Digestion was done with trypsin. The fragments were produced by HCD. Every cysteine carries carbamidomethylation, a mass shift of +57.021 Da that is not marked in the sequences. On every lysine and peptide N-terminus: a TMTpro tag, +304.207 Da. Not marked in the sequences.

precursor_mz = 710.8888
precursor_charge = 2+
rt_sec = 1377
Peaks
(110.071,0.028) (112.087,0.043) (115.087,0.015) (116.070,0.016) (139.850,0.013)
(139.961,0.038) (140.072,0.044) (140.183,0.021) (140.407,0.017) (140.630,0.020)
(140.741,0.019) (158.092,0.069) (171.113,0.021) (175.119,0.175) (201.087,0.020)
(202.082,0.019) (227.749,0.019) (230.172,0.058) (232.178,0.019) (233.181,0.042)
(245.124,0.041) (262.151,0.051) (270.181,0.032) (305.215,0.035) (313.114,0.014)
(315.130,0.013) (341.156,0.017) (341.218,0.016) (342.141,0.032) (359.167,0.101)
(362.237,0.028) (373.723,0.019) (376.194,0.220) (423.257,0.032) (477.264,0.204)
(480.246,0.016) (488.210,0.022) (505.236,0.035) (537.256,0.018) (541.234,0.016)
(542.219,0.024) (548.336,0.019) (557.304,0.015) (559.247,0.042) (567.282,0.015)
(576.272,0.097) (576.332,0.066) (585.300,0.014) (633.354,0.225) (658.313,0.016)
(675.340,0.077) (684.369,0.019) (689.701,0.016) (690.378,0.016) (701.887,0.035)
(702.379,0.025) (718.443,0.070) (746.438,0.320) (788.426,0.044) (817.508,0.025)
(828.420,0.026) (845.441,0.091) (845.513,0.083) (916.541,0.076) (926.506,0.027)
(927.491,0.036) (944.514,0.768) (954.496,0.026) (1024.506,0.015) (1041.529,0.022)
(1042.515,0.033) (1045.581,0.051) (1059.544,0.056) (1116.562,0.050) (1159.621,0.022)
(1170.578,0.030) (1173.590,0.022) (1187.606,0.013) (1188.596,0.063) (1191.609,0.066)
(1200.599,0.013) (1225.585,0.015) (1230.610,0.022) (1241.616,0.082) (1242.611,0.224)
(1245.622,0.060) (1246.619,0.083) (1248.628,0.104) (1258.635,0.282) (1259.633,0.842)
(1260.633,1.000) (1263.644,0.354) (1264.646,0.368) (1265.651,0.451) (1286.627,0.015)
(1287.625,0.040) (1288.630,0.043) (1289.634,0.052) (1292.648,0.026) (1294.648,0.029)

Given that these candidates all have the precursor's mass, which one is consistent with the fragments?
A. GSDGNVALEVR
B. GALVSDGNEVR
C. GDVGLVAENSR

Candidate C. Totals of matched b and y ions: 3 for A, 3 for B and 19 for C.

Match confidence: 0.99
Ion assignments: 944.514: y9 | 746.438: b5 | 633.354: b4 | 376.194: y3 | 477.264: b2 | 175.119: y1 | 359.167: y3-17 | 576.272: y5 | 845.441: y8 | 845.513: b6 | 675.340: y6 | 916.541: b7 | 718.443: a5 | 158.092: y1-17 | 576.332: b3 | 1059.544: y10 | 1045.581: b8 | 262.151: y2 | 788.426: y7 | 112.087: R-17 immonium | 559.247: y5-17 | 245.124: y2-17 | 927.491: y9-17 | 505.236: y4 | 701.887: precursor-18^2 | 305.215: tag ion | 1042.515: y10-17 | 270.181: internal VGL | 362.237: b1 | 926.506: y9-18 | 828.420: y8-17 | 702.379: precursor-17^2 | 817.508: a6 | 1159.621: b9 | 1041.529: y10-18 | 488.210: y4-17 | 548.336: a3 | 341.218: internal GLVA | 658.313: y6-17 | 315.130: internal AEN